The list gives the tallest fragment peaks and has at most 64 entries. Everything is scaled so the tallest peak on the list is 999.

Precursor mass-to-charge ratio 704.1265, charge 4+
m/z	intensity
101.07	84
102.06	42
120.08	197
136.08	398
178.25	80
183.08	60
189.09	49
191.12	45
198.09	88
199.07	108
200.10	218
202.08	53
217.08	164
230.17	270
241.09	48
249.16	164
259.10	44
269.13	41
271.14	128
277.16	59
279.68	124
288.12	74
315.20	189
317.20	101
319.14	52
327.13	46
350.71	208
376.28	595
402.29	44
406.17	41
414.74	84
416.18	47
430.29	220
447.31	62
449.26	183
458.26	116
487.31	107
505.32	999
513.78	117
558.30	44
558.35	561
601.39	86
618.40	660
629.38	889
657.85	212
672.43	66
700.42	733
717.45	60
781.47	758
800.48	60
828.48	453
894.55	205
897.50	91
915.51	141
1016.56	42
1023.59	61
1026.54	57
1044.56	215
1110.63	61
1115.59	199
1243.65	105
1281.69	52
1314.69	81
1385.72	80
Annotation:
y1 +K(tmt)	376.28
y2 +E	505.32
y3 +L	618.40
y4 +Y	781.47
y5 +I	894.55
y6 +E	1023.59
y7 +S	1110.63
y9 +GN	1281.69
b1 +(tmt)-S	317.20
b2 +I	430.29
b3 +Q	558.35
b4 +A	629.38
b5 +A	700.42
b6 +Q	828.48
b7 +S	915.51
b8 +E	1044.56
b9 +A	1115.59
b10 +Q	1243.65
b11 +A	1314.69
b12 +A	1385.72
y2-18	487.31
b7-18	897.50
b8-18	1026.54
a2	402.29
a4	601.39
a5	672.43
a6	800.48
a8	1016.56
internal SE-28	189.09
internal SE-18	199.07
internal QA	200.10
internal NS	202.08
internal SE	217.08
internal GNS-18	241.09
internal IY-28	249.16
internal GNS	259.10
internal QAA	271.14
internal IY	277.16
internal SEA	288.12
internal FGN	319.14
internal FGNS	406.17
internal AQSE	416.18
imm. Q	101.07
imm. E	102.06
imm. F	120.08
imm. Y	136.08
tag ion	230.17
Best hit: (tmt)-SIQAAQSEAQAAFGNSEIYLEK(tmt) [confident, 99%]
Mods: a TMT 6/10/11-plex tag on the N-terminus and a TMT 6/10/11-plex tag on K22; Molecular formula: C118[13C]8H199N29[15N]2O41; Monoisotopic mass: 2812.4649 Da; Bonds covered: 20 of 21; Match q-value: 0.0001; Protein: Biotin carboxylase (Dhaf_3507, B8FQ64); Residues: 180-201; Species: Desulfitobacterium hafniense; Precursor neutral mass: 2812.477 Da; Residues the ladder does not order: G14-N15

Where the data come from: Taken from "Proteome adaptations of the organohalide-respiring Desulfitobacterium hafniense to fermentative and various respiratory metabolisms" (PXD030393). Taxon: Desulfitobacterium hafniense DCB-2. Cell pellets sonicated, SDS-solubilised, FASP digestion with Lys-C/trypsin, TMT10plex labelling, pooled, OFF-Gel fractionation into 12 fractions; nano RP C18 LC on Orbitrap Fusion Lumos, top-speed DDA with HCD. The sample: strain: DCB-2; material: cells; extract: OFF-Gel peptide fraction; fraction: 01. Protease: trypsin. Note that the data were acquired on Orbitrap Fusion Lumos with HCD fragmentation.